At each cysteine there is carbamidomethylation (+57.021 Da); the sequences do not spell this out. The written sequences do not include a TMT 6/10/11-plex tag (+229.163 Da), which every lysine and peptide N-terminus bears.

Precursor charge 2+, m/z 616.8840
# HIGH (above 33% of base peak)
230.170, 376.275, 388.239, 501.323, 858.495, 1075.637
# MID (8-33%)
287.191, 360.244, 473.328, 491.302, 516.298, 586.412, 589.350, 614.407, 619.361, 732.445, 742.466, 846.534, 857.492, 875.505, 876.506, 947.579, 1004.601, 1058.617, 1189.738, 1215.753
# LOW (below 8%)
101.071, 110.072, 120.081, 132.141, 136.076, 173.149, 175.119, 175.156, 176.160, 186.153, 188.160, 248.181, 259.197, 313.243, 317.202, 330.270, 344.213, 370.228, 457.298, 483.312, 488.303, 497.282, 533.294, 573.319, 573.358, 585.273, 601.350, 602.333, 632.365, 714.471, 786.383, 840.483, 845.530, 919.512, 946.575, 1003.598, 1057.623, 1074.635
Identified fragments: 376.275 = y1, 491.302 = y2, 619.361 = y3, 732.445 = y4, 845.530 = y5, 946.575 = y6, 287.191 = b1, 388.239 = b2, 501.323 = b3, 614.407 = b4, 742.466 = b5, 857.492 = b6, 601.350 = y3-H2O, 602.333 = y3-NH3, 370.228 = b2-H2O, 483.312 = b3-H2O, 259.197 = a1, 360.244 = a2, 473.328 = a3, 586.412 = a4, 714.471 = a5, 101.071 = immonium Q, 230.170 = whole tag
Shortlist:
  GTLIQDK 99%
Molecular formula: C49[13C]8H99N11[15N]2O16; Calculated monoisotopic mass: 1231.7542 Da; Error: -0.6 ppm; Explained intensity: 57%; Bond coverage: 6 of 6; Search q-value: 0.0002; Stretches of unproven order: none

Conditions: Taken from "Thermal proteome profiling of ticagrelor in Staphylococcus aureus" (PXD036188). The analysed material came from Staphylococcus aureus. Experimental condition: tmt mix: ticagrelor doses and temperatures (2D thermal proteome profiling). Digestion of the proteins employed trypsin. The data come from Q Exactive.